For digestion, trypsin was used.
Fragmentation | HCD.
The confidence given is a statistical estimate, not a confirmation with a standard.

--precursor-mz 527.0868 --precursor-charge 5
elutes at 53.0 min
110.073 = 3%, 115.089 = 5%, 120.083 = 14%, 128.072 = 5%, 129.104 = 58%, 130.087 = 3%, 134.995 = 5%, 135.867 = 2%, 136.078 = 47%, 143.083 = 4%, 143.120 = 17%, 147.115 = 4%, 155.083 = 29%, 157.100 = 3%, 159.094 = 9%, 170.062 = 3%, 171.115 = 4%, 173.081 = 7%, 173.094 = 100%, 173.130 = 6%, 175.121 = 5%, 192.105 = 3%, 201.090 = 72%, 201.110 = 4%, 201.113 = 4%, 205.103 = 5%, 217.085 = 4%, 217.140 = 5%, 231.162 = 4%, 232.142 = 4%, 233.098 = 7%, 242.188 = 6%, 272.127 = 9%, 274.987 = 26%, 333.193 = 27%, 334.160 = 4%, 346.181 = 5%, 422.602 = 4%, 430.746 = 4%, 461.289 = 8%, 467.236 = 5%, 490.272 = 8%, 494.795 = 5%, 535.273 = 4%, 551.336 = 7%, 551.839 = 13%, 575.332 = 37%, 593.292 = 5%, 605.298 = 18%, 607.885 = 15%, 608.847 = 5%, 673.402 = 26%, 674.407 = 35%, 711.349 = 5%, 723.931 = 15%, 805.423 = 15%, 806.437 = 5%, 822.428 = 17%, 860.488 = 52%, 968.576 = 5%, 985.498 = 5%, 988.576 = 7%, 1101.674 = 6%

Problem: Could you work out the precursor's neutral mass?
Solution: Neutral mass = 5 × (m/z − 1.00728) = 2630.398 Da.

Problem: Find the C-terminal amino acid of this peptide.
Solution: R (arginine).

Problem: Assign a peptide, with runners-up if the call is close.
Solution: AEAAGHRDTLYTMLIKWVNKTGR (0.99)

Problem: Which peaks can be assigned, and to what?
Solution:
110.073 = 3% [imm H], 115.089 = 5% [internal AA-CO], 120.083 = 14% [?], 128.072 = 5% [?], 129.104 = 58% [?], 130.087 = 3% [?], 134.995 = 5% [?], 135.867 = 2% [?], 136.078 = 47% [imm Y], 143.083 = 4% [internal AA], 143.120 = 17% [?], 147.115 = 4% [?], 155.083 = 29% [?], 157.100 = 3% [?], 159.094 = 9% [imm W], 170.062 = 3% [?], 171.115 = 4% [?], 173.081 = 7% [?], 173.094 = 100% [a2], 173.130 = 6% [?], 175.121 = 5% [y1], 192.105 = 3% [?], 201.090 = 72% [b2], 201.110 = 4% [?], 201.113 = 4% [?], 205.103 = 5% [internal TM-CO], 217.085 = 4% [internal DT], 217.140 = 5% [?], 231.162 = 4% [?], 232.142 = 4% [y2], 233.098 = 7% [internal TM], 242.188 = 6% [internal IK], 272.127 = 9% [b3], 274.987 = 26% [?], 333.193 = 27% [y3], 334.160 = 4% [?], 346.181 = 5% [?], 422.602 = 4% [?], 430.746 = 4% [y7++], 461.289 = 8% [y4], 467.236 = 5% [?], 490.272 = 8% [?], 494.795 = 5% [y8++], 535.273 = 4% [?], 551.336 = 7% [y9++], 551.839 = 13% [?], 575.332 = 37% [y5], 593.292 = 5% [b11++], 605.298 = 18% [?], 607.885 = 15% [y10++], 608.847 = 5% [?], 673.402 = 26% [y11++], 674.407 = 35% [y6], 711.349 = 5% [?], 723.931 = 15% [y12++], 805.423 = 15% [?], 806.437 = 5% [?], 822.428 = 17% [b15++], 860.488 = 52% [y7], 968.576 = 5% [?], 985.498 = 5% [?], 988.576 = 7% [y8], 1101.674 = 6% [y9]

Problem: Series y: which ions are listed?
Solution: y1, y2, y3, y4, y5, y6, y7, y8, y9, y10, y11 and y12.

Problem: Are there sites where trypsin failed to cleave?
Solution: 3 left uncut: after R7, K16 and K20.

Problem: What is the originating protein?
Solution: Tumor necrosis factor receptor superfamily member 10B (TNFRSF10B, O14763), residues 373 to 395.

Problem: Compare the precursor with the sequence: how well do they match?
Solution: Computed m/z 527.0823, giving +8.5 ppm error.